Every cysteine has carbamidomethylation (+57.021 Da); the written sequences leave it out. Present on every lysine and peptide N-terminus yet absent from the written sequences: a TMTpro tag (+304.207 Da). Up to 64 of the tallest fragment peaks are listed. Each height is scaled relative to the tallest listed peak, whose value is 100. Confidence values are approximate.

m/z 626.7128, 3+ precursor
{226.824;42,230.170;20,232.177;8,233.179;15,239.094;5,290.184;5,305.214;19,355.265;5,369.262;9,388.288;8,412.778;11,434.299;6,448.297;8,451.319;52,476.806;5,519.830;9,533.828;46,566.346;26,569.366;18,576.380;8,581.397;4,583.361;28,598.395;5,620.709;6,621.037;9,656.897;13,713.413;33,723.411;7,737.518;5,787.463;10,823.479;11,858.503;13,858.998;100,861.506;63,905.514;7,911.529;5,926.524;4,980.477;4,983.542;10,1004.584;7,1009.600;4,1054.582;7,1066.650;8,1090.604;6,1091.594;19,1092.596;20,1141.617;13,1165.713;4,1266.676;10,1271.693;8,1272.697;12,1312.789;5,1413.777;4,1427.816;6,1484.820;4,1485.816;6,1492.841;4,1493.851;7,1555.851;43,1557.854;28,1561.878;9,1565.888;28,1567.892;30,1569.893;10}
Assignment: KSAGNVFDK
Estimated probability: 99%
Other contenders: nothing close
Mods: only the fixed ones
Chemical formula: C66[13C]21H143N15[15N]6O23
Monoisotopic mass: 1877.1192 Da
Precursor error: -1.4 ppm
Share of listed intensity explained: 34%
Bond coverage: 8 of 8
Precursor neutral mass: 1877.117 Da
Matched peaks:
{226.824;42 [unassigned],230.170;20 [unassigned],232.177;8 [unassigned],233.179;15 [unassigned],239.094;5 [unassigned],290.184;5 [unassigned],305.214;19 [cleaved tag],355.265;5 [unassigned],369.262;9 [b1++],388.288;8 [unassigned],412.778;11 [b2++],434.299;6 [unassigned],448.297;8 [b3++],451.319;52 [y1],476.806;5 [b4++],519.830;9 [unassigned],533.828;46 [b5++],566.346;26 [y2],569.366;18 [unassigned],576.380;8 [unassigned],581.397;4 [unassigned],583.361;28 [b6++],598.395;5 [unassigned],620.709;6 [prec-H2O+++],621.037;9 [prec-NH3+++],656.897;13 [b7++],713.413;33 [y3],723.411;7 [unassigned],737.518;5 [b1],787.463;10 [unassigned],823.479;11 [unassigned],858.503;13 [unassigned],858.998;100 [unassigned],861.506;63 [unassigned],905.514;7 [unassigned],911.529;5 [unassigned],926.524;4 [y5],980.477;4 [unassigned],983.542;10 [y6],1004.584;7 [unassigned],1009.600;4 [unassigned],1054.582;7 [y7],1066.650;8 [b5],1090.604;6 [unassigned],1091.594;19 [unassigned],1092.596;20 [unassigned],1141.617;13 [y8],1165.713;4 [b6],1266.676;10 [unassigned],1271.693;8 [unassigned],1272.697;12 [unassigned],1312.789;5 [b7],1413.777;4 [unassigned],1427.816;6 [b8],1484.820;4 [unassigned],1485.816;6 [unassigned],1492.841;4 [unassigned],1493.851;7 [unassigned],1555.851;43 [unassigned],1557.854;28 [unassigned],1561.878;9 [unassigned],1565.888;28 [unassigned],1567.892;30 [unassigned],1569.893;10 [unassigned]}

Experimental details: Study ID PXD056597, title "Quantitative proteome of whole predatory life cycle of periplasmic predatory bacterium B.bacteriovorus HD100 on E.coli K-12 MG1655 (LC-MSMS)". Sample source (organism): Bdellovibrio bacteriovorus HD100. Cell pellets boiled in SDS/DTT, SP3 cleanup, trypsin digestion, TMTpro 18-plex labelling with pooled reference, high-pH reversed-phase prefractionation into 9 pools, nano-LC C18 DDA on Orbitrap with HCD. Proteins were proteolysed with trypsin. MS used: Orbitrap Fusion Lumos.